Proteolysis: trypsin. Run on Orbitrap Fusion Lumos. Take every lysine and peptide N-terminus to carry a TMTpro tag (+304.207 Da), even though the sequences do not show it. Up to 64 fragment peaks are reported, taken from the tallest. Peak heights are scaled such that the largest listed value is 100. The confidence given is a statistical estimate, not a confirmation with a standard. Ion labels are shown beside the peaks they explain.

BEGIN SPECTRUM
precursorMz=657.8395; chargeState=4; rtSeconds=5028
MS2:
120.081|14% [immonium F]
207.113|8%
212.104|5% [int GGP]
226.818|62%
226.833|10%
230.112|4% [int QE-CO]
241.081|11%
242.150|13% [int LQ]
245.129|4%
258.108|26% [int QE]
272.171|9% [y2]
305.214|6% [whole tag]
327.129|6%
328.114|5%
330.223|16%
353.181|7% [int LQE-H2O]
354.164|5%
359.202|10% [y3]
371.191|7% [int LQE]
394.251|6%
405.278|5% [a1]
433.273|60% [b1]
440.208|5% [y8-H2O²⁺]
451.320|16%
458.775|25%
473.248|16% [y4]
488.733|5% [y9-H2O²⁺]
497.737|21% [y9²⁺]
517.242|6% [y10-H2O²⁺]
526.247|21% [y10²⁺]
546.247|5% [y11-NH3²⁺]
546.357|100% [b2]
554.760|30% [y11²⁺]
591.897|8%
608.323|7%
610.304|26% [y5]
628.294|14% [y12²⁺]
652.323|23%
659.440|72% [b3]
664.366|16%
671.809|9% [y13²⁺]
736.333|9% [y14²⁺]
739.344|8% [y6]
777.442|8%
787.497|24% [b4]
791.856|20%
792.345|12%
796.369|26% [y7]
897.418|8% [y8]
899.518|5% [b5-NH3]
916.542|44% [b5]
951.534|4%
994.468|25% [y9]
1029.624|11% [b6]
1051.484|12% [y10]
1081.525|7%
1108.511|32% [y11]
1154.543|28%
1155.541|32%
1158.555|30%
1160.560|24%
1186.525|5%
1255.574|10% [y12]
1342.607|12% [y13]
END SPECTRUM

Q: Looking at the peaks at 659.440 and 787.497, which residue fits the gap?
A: The two peaks differ by 128.057; this matches glutamine (Q), residue mass 128.059.

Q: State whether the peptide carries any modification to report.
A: Nope.

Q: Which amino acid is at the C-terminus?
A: Arginine, R.

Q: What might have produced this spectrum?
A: {"QLLQELQESFGGPTGEHNSPR": "99%"}

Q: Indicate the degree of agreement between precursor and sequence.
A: That is an error of +0.9 ppm, since the calculated m/z is 657.8389.

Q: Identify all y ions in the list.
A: y2, y3, y4, y5, y6, y7, y8, y9, y10, y11, y12, y13 and y14.